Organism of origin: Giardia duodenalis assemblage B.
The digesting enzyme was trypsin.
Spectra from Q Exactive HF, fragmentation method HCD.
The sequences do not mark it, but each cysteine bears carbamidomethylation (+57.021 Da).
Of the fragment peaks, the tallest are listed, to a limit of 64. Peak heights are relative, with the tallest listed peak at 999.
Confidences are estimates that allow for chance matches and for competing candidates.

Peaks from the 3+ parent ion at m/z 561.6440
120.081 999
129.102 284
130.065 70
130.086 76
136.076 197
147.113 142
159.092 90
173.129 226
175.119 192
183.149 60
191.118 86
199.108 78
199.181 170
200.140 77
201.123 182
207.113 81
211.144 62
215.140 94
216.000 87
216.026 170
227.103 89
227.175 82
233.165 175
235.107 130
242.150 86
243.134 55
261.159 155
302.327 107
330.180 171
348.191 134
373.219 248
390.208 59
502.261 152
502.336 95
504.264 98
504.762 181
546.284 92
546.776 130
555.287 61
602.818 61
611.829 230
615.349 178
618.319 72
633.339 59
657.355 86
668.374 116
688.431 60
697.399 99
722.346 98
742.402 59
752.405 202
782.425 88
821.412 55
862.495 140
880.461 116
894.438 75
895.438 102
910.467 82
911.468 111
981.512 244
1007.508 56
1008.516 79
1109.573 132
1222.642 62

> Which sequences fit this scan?
LSFLLQTQHIEPTR
Confidence: high

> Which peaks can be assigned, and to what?
  120.081 imm(F)
  373.219 y3
  981.512 y8
  611.829 y10++
  173.129 a2
  752.405 y6
  175.119 y1
  201.123 b2
  615.349 y5
  233.165 FL-CO internal
  330.180 b3-H2O
  199.181 LL-CO internal
  261.159 FL internal
  502.261 y4
  348.191 b3
  1109.573 y9
  235.107 SF internal
  546.776 y9-NH3++
  668.374 y11++
  880.461 y7
  215.140 IE-CO internal
  546.284 y9-H2O++
  227.103 EP internal
  242.150 LQ internal
  227.175 LL internal
  207.113 SF-CO internal
  199.108 PT internal
  1222.642 y10
  555.287 y9++
  243.134 IE internal